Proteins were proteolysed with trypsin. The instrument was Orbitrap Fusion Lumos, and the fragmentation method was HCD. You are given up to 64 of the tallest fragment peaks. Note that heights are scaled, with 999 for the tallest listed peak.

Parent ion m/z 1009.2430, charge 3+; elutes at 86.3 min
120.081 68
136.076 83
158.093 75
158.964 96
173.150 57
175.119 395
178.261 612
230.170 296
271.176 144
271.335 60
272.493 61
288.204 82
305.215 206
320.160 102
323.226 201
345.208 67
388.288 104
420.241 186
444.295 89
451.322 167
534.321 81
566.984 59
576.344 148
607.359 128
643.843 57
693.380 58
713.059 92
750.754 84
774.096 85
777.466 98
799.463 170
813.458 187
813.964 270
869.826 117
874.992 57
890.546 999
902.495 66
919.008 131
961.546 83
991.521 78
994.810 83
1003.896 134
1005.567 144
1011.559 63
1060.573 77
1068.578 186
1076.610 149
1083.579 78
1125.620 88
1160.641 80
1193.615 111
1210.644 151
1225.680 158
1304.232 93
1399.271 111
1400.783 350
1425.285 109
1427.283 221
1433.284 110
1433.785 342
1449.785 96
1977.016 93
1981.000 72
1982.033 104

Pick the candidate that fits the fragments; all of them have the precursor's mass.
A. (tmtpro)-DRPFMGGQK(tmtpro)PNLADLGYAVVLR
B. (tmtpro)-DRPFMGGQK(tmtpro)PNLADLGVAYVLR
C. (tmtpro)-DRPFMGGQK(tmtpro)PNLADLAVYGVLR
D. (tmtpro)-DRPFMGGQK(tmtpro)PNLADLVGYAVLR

Option C: (tmtpro)-DRPFMGGQK(tmtpro)PNLADLAVYGVLR. Totals of matched b and y ions: 14 for A, 14 for B, 17 for C and 14 for D.

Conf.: good, 90%
Fragment matches: 120.081 Imm-F, 136.076 Imm-Y, 158.093 y1-NH3, 175.119 y1, 271.176 y2-NH3, 288.204 y2, 305.215 tag ion, 320.160 int. VYG, 420.241 b1, 444.295 y4, 576.344 b2, 607.359 y5, 777.466 y7, 813.458 b9²⁺, 813.964 b9²⁺ M+1, 890.546 y8, 919.008 b11²⁺, 1005.567 y9, 1068.578 b14²⁺, 1076.610 y10, 1160.641 b16²⁺, 1193.615 b8, 1225.680 y20²⁺, 1400.783 y13